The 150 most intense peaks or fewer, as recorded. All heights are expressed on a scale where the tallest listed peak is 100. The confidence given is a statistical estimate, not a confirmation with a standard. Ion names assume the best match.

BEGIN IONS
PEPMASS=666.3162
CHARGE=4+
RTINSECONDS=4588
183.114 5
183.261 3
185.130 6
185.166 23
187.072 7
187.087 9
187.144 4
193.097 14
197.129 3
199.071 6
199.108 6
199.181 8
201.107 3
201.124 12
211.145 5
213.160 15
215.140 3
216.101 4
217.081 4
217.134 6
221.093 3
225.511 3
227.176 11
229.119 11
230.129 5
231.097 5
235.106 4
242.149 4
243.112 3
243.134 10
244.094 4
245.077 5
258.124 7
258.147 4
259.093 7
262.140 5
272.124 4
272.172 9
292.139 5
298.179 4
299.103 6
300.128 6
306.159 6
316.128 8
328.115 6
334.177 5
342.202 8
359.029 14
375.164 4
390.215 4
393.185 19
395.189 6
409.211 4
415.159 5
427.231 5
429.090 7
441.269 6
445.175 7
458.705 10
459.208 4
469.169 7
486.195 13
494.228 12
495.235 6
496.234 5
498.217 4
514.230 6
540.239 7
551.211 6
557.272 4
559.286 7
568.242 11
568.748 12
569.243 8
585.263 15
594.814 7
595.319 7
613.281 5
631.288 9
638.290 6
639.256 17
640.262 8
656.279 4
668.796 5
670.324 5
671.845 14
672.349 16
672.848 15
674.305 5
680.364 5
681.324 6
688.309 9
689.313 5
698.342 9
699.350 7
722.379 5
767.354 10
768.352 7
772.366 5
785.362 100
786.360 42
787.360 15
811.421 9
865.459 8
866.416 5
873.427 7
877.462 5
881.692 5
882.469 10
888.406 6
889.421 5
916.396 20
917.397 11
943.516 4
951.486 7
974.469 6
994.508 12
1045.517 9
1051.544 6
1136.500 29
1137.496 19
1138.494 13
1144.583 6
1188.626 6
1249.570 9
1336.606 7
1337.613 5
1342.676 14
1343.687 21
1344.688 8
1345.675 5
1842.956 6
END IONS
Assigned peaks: 262.14 [y2 +DK]; 393.19 [y3 +M]; 494.23 [y4 +T]; 631.29 [y5 +H]; 688.31 [y6 +G]; 785.36 [y7 +P]; 916.40 [y8 +M]; 458.71 [y8²⁺]; 540.24 [y9²⁺ +Y]; 568.75 [y10²⁺ +G]; 1249.57 [y11 +I]; 1336.61 [y12 +S]; 187.07 [b2 +AD]; 244.09 [b3 +G]; 486.20 [b5 +NQ]; 585.26 [b6 +V]; 698.34 [b7 +I]; 882.47 [b9 +LA]; 613.28 [y5-H2O]; 767.35 [y7-H2O]; 469.17 [b5-NH3]; 568.24 [b6-NH3]; 681.32 [b7-NH3]; 216.10 [a3]; 557.27 [a6]; 183.11 [int SI-H2O]; 185.13 [int LA]; 185.17 [int VI-CO]; 193.10 [int GY-CO]; 199.07 [int ES-H2O]; 199.18 [int IL-CO]; 201.12 [int SI]; 213.16 [int VI]; 217.08 [int ES]; 221.09 [int GY]; 227.18 [int IL]; 230.13 [int AW-CO]; 231.10 [int EE-CO]; 258.12 [int AW]; 258.15 [int SIG]; 259.09 [int EE]; 292.14 [int PGH]; 300.13 [int GNQ]; 316.13 [int WE]; 334.18 [int IGY]; 415.16 [int DGNQ]; 445.18 [int WEE]; 459.21 [int EESI]; 639.26 [int PGHTMD]; 495.24 [y4 iso1]; 569.24 [b6-NH3 iso1]; 640.26 [int PGHTMD iso1]; 689.31 [y6 iso1]; 699.35 [b7 iso1]; 768.35 [y7-H2O iso1]; 786.36 [y7 iso1]; 787.36 [y7 iso2]; 917.40 [y8 iso1]; 1337.61 [y12 iso1]
Potential peptides:
  ADGNQVILAWEESIGYMPGHTMDK: firm
Mods: none
Monoisotopic mass: 2661.2203 Da
Mass error: +5.8 ppm
Intensity explained: 55%
Bond coverage: 17 of 23
Precursor neutral mass: 2661.236 Da

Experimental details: The peptides result from digestion with trypsin. Which fragmentation method? HCD.